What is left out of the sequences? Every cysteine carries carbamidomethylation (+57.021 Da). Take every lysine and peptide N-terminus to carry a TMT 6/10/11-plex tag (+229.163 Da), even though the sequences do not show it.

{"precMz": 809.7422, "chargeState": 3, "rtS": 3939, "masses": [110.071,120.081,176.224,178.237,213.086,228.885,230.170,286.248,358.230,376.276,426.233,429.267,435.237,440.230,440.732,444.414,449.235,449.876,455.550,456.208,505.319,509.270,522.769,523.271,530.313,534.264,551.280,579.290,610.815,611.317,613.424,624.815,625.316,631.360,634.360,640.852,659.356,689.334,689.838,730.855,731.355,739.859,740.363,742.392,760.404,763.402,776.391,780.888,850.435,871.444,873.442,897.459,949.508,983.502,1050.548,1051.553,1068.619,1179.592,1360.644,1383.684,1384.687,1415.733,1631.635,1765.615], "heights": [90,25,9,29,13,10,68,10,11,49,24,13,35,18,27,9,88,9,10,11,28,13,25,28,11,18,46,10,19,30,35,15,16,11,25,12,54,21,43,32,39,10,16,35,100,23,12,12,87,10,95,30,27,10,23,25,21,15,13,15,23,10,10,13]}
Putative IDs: {"QATETHFGFETVSEEEK": "99%"}
Chemical formula: C101[13C]8H165N23[15N]2O37; Theoretical neutral mass: 2426.2007 Da; Precursor mass error: +1.7 ppm; Explained intensity: 68%; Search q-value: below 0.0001; Protein's organism: Felis catus; Neutral mass: 2426.205 Da; Order taken from the database: none
Matched peaks: b5 (760.404) | imm(H) (110.071) | b6++ (449.235) | y5 (850.435) | tag ion (230.170) | b4 (659.356) | y1 (376.276) | b8++ (551.280) | b11-H2O++ isotope (731.355) | b5-H2O (742.392) | b11-H2O++ (730.855) | b6 (897.459) | b7++ isotope (523.271) | y2 (505.319) | y6 (949.508) | imm(F) (120.081) | b7++ (522.769) | y7 isotope (1051.553) | y3 (634.360) | y7 (1050.548) | y10 isotope (1384.687) | y4 (763.402) | b10++ (689.334) | b6-H2O++ (440.230) | b9++ isotope (625.316) | b11++ isotope (740.363) | y8 (1179.592) | y10 (1383.684) | b9++ (624.815) | b10-NH3 (1360.644) | b2 (429.267) | b12-NH3++ (780.888) | b1 (358.230) | a4 (631.360) | b3 (530.313) | b11++ (739.859)

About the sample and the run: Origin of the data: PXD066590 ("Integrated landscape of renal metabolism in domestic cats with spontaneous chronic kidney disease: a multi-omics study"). Sample: Felis catus. Conditions of this sample: material: kidney medulla. The protein sample was treated with trypsin for digestion. The experiment used Orbitrap Fusion Lumos as its mass spectrometer.